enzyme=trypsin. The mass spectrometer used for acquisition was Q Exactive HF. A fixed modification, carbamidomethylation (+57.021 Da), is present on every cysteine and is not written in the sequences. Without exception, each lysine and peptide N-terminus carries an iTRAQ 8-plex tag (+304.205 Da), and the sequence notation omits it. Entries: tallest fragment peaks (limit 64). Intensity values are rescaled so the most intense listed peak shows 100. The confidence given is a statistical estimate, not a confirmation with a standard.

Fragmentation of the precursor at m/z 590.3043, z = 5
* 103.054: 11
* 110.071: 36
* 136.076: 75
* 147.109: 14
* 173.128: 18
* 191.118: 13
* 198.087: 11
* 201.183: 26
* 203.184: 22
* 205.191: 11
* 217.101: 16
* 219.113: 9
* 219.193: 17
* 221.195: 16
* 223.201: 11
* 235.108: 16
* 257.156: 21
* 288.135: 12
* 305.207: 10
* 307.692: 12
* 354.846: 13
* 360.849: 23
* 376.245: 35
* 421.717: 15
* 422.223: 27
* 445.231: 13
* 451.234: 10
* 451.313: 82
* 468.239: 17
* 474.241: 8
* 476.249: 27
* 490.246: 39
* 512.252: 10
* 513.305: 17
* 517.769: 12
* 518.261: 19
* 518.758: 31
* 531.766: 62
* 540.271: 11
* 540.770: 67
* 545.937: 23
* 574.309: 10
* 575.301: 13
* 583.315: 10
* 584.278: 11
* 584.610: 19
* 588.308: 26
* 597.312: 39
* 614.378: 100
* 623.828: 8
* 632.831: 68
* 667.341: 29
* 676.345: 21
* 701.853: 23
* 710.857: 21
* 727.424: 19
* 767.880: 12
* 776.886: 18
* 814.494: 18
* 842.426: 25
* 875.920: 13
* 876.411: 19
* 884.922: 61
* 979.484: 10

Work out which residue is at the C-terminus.
Residue: lysine (K).

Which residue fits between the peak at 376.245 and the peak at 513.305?
The match is histidine (H): gap 137.060, residue mass 137.059.

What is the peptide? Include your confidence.
AHVDDHTLASSNTDFAFSLYK - high, 99%

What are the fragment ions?
| m/z | ion |
|---|---|
| 451.313 | y1 |
| 614.378 | y2 |
| 307.692 | y2++ |
| 814.494 | y4 |
| 376.245 | b1 |
| 513.305 | b2 |
| 257.156 | b2++ |
| 842.426 | b5 |
| 421.717 | b5++ |
| 979.484 | b6 |
| 490.246 | b6++ |
| 540.770 | b7++ |
| 360.849 | b7+++ |
| 597.312 | b8++ |
| 632.831 | b9++ |
| 422.223 | b9+++ |
| 676.345 | b10++ |
| 451.234 | b10+++ |
| 776.886 | b12++ |
| 518.261 | b12+++ |
| 884.922 | b14++ |
| 531.766 | b7-H2O++ |
| 588.308 | b8-H2O++ |
| 623.828 | b9-H2O++ |
| 667.341 | b10-H2O++ |
| 710.857 | b11-H2O++ |
| 767.880 | b12-H2O++ |
| 875.920 | b14-H2O++ |
| 876.411 | b14-NH3++ |
| 191.118 | FA-CO internal |
| 219.113 | FA internal |
| 235.108 | FS internal |
| 110.071 | imm H |
| 136.076 | imm Y |

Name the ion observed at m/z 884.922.
m/z 884.922 = b14++; the first 14 residues (AHVDDHTLASSNTD), charge 2+.